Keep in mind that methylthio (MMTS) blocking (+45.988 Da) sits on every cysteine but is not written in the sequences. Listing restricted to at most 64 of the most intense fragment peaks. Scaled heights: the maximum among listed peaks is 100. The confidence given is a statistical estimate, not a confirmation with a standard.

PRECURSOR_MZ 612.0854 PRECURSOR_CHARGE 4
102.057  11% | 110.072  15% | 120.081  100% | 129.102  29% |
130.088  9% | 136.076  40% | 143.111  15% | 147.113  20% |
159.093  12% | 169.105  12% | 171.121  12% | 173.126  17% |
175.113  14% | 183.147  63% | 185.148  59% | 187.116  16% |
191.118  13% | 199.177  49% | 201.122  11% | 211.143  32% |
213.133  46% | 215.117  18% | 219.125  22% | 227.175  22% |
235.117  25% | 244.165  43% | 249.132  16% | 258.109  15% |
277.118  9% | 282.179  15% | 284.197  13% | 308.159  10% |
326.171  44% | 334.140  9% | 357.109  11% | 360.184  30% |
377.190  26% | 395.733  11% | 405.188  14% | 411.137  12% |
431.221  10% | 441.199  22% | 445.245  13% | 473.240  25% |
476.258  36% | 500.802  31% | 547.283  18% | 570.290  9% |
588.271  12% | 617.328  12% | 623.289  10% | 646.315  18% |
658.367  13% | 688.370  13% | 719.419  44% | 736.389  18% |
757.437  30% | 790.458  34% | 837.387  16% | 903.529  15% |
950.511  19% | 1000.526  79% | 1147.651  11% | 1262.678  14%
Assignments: y1 +K (147.11) | y2 +P (244.17) | y7 (719.42) | y8 +A (790.46) | y8++ (395.73) | y9 +I (903.53) | y10++ +P (500.80) | y11 +F (1147.65) | y12 +D (1262.68) | b3 +IVA (284.20) | b6 +FAD (617.33) | b7 +A (688.37) | y1-H2O (129.10) | y1-NH3 (130.09) | internal-ADA (258.11) | internal-PIA (282.18) | internal-DPI (326.17) | internal-FAD (334.14) | internal-APAH (377.19) | internal-DPID (441.20) | internal-PIDF (473.24) | internal-PAHAV (476.26) | internal-PIDFP (570.29) | imm. H (110.07) | imm. F (120.08)
Candidate: IVAFADAAVDPIDFPIAPAHAVPK (confidence 90%)
Calculated monoisotopic mass: 2444.3104 Da; Precursor error: +0.9 ppm; Bond coverage: 11 of 23; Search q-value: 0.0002; Protein: acetyl-CoA C-acetyltransferase (ACAT1, A0A8V0XE68); Protein positions: 306-329; Species: Gallus gallus; Neutral mass: 2444.312 Da

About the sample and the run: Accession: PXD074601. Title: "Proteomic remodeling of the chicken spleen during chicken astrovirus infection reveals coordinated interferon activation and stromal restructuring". Material from Gallus gallus was analysed. Sample conditions: strain: specific-pathogen-free White Leghorn; material: spleen; time: 4 days post-infection. The peptides come from proteins digested with trypsin. MS/MS acquired on Q Exactive.